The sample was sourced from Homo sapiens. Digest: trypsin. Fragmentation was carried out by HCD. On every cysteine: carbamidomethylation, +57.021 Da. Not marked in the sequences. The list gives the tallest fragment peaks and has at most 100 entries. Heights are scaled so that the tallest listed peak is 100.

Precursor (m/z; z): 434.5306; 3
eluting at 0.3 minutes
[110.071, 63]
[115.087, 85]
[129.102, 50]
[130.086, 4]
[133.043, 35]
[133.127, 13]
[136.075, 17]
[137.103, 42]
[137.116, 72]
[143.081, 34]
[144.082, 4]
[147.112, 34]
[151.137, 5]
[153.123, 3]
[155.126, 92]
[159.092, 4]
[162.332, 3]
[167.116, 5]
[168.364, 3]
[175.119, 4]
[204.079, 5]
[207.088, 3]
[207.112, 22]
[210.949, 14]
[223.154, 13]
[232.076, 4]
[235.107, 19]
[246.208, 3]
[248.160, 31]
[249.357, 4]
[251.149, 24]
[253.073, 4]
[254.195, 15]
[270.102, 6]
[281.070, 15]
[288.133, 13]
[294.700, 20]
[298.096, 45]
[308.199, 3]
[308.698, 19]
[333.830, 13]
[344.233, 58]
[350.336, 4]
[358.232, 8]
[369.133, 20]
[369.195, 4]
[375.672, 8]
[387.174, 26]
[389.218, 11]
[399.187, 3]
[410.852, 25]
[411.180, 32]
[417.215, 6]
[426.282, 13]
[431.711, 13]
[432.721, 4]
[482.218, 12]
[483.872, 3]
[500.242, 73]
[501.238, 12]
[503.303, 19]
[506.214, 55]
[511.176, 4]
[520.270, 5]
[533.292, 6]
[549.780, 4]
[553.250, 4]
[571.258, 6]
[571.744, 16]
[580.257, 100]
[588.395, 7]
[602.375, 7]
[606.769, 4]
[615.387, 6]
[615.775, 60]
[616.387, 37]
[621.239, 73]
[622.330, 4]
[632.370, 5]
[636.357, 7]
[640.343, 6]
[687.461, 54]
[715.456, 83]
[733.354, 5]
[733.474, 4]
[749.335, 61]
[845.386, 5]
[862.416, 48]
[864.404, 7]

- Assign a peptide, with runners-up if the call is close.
  AACHLKDGNCR - 99%

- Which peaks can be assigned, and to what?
  imm. H = 110.071 | a2 = 115.087 | imm. C(cam) = 133.043 | b2 = 143.081 | y1 = 175.119 | y8+++ = 333.830 | int. ACH = 369.133 | y9+++ = 387.174 | y10+++ = 410.852 | int. CHL = 411.180 | y7++ = 431.711 | int. ACHL = 482.218 | y8++ = 500.242 | y4 = 506.214 | b5 = 553.250 | y9-NH3++ = 571.744 | y9++ = 580.257 | y10-H2O++ = 606.769 | y10++ = 615.775 | y5 = 621.239 | y6 = 749.335 | y7-NH3 = 845.386 | y7 = 862.416